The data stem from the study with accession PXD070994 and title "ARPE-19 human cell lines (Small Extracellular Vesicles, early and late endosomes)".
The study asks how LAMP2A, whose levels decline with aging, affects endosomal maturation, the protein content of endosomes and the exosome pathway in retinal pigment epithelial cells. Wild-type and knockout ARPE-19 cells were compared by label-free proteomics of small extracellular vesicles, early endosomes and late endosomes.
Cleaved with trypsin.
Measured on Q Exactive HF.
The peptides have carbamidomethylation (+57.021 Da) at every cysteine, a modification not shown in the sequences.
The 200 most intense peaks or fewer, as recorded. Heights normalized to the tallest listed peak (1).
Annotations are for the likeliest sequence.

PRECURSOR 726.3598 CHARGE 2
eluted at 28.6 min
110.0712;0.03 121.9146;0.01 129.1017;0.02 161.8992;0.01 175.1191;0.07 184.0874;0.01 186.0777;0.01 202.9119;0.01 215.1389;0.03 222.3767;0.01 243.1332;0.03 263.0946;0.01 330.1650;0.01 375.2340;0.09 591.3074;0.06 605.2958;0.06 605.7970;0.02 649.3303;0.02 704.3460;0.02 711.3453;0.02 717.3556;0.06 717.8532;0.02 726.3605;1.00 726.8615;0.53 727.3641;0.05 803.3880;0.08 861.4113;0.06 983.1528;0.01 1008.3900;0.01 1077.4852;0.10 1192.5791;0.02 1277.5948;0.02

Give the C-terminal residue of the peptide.
Arginine (R)

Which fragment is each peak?
y1 = 175.1191 | a2 = 215.1389 | b2 = 243.1332 | b3 = 330.1650 | y3 = 375.2340 | y5 = 591.3074 | y10 2+ = 605.2958 | y10 2+ 13C = 605.7970 | b5 = 649.3303 | parent-H2O 2+ = 717.3556 | parent-H2O 2+ 13C = 717.8532 | parent 2+ = 726.3605 | parent 2+ 13C = 726.8615 | parent 2+ 13C2 = 727.3641 | y7 = 803.3880 | b7 = 861.4113 | b9 = 1077.4852 | b11 = 1277.5948

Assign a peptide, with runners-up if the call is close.
LESYRPDTDLSR (confidence 0.99)

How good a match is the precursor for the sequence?
Calculated m/z: 726.3599; error: -0.1 ppm.

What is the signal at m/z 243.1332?
m/z 243.1332 is due to b2, that is, the first 2 residues (LE), charge 1+.

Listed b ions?
b2, b3, b5, b7, b9 and b11.